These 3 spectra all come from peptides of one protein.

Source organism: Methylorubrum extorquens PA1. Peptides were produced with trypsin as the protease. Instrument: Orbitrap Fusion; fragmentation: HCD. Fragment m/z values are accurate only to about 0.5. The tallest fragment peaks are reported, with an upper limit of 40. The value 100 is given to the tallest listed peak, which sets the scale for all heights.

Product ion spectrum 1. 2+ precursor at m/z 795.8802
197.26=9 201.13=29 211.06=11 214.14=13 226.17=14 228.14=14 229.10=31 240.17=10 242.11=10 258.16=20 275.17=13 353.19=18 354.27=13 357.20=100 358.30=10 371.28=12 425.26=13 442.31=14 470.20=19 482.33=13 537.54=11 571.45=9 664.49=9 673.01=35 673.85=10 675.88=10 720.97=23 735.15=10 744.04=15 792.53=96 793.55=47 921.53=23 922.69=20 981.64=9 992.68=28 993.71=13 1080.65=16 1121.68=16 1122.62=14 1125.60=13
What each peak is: 357.20: b3, 792.53: y7, 793.55: y7 M+1, 673.01: y12-H2O^2, 229.10: b2, 201.13: a2, 992.68: y9, 921.53: y8, 258.16: y2-NH3, 470.20: b4, 1121.68: y10, 442.31: a4, 1122.62: y10 M+1, 275.17: y2, 993.71: y9 M+1, 537.54: y4, 211.06: b2-H2O, 358.30: b3 M+1, 571.45: a5
Rank 1: VEQLEAEPSAMMQK - firm, 99%

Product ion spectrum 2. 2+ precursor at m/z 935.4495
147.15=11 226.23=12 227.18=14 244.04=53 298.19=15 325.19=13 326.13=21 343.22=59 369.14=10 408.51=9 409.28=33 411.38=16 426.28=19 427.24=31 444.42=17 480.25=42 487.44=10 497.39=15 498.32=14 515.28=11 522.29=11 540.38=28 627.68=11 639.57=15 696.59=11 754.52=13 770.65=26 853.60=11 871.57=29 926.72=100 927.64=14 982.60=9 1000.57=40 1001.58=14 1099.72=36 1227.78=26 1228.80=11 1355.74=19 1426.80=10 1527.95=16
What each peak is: 926.72: precursor-H2O^2, 343.22: b3, 244.04: b2, 1000.57: y8, 1099.72: y9, 427.24: b4-NH3, 871.57: y7, 540.38: y4, 1227.78: y10, 770.65: y6, 326.13: b3-NH3, 1355.74: y11, 426.28: b4-H2O, 444.42: b4, 411.38: y3, 1527.95: y13, 639.57: y5, 497.39: b5-H2O, 1001.58: y8 M+1, 227.18: b2-NH3, 754.52: b7-NH3, 325.19: b3-H2O, 226.23: b2-H2O, 522.29: y4-H2O, 515.28: b5, 147.15: y1, 1228.80: y10 M+1, 853.60: b8-NH3 or y7-H2O, 1426.80: y12, 487.44: a5, 982.60: b9-NH3 or y8-H2O
Rank 1: QDVTAQQVETMVETYK - firm, 99%

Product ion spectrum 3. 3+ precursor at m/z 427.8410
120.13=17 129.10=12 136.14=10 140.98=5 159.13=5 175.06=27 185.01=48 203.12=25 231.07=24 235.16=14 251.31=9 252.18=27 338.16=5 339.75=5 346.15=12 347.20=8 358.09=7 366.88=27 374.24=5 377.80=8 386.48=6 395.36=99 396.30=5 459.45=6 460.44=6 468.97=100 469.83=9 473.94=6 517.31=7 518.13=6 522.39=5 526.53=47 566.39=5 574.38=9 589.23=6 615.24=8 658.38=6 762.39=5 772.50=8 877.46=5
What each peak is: 468.97: y9^2, 395.36: y8^2, 526.53: y10^2, 175.06: y1, 252.18: y4^2, 366.88: y7^2, 203.12: a2, 231.07: b2, 120.13: immonium F, 346.15: b3, 517.31: y10-H2O^2, 589.23: b6-H2O, 658.38: y6-NH3, 338.16: y6^2
Rank 1: DDDFGGGDRGDR - firm, 99%

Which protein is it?
Small ribosomal subunit protein bS6 (rpsF, A9W8G4).

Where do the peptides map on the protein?
QDVTAQQVETMVETYK (12-27), VEQLEAEPSAMMQK (93-106), DDDFGGGDRGDR (125-136).

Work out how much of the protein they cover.
They account for 42 of the protein's 151 residues (28%).